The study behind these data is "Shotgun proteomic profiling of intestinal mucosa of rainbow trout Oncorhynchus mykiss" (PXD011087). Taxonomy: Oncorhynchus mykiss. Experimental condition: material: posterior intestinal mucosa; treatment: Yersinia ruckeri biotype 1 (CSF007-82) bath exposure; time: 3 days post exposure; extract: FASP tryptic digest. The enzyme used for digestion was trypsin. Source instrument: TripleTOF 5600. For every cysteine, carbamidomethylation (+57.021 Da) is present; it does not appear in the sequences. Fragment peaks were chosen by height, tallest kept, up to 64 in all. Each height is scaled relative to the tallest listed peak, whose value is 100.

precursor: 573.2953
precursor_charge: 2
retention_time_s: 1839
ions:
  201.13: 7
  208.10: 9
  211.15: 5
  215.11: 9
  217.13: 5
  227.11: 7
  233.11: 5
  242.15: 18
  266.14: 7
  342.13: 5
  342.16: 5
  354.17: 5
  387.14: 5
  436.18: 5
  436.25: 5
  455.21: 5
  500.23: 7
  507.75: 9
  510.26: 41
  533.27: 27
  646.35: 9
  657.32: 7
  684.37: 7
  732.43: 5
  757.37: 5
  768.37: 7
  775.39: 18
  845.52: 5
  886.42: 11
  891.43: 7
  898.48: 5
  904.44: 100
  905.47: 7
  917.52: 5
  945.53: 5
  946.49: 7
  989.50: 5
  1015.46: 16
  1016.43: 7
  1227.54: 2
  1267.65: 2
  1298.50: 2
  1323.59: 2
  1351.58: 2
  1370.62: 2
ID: LQEELASAER (99%)
Modified residues: none
Elemental formula: C47H80N14O19
Error: +3.2 ppm
Share of listed intensity explained: 53%
Bonds covered: 5 of 9
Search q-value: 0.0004
Precursor neutral mass: 1144.576 Da
Order not fixed by the main ion series: L1-Q2, S7-R10
Ions assigned: 904.44 [y8], 533.27 [y5], 242.15 [b2], 775.39 [y7], 1015.46 [y9-NH3], 886.42 [y8-H2O], 646.35 [y6], 507.75 [y9-H2O++], 500.23 [b4], 684.37 [b6], 354.17 [b3-NH3], 757.37 [y7-H2O]